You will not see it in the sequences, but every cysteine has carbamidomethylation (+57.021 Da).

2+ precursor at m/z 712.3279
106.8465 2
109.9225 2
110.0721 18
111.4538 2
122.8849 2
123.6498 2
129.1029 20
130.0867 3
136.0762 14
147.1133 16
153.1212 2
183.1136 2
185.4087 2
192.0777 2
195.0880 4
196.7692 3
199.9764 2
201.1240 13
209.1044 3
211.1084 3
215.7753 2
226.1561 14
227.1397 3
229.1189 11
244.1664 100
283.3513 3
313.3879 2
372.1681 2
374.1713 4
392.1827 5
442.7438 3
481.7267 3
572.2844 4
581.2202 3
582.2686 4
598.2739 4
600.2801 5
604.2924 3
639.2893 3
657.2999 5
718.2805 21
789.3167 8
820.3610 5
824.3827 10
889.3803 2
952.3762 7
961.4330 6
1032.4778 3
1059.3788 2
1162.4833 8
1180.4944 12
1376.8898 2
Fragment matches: 147.11 is y(1) +K, 244.17 is y(2) +P, 604.29 is y(6), 824.38 is y(8) +GY, 961.43 is y(9) +H, 1032.48 is y(10) +A, 598.27 is y(11)++ +Y, 229.12 is b(2) +EV, 392.18 is b(3) +Y, 600.28 is b(5) +AH, 657.30 is b(6) +G, 820.36 is b(7) +Y, 1180.49 is b(11), 129.10 is y(1)-H2O, 130.09 is y(1)-NH3, 226.16 is y(2)-H2O, 227.14 is y(2)-NH3, 211.11 is b(2)-H2O, 374.17 is b(3)-H2O, 582.27 is b(5)-H2O, 639.29 is b(6)-H2O, 889.38 is b(8)-H2O, 1162.48 is b(11)-H2O, 201.12 is a(2), 572.28 is a(5), 195.09 is int. HG, 209.10 is int. AH, 372.17 is int. YAH, 110.07 is immonium H, 136.08 is immonium Y
Possible peptides:
1) EVYAHGYSTGDPK (firm)
Modified residues: none | Elemental formula: C63H90N16O22 | Calculated mass: 1422.6416 Da | Mass error: -0.2 ppm | Intensity explained: 80% | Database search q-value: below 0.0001 | Source protein: Glutathione S-transferase 3, mitochondrial (mgst3a, A0A8C4FA87) | Residues: 208-220 | Taxon: Dicentrarchus labrax

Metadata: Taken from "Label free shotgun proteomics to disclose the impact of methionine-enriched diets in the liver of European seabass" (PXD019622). organism=Dicentrarchus labrax. Experimental condition: material: liver; time: 85 days of feeding. Proteolysis was carried out with trypsin. Recorded on Q Exactive.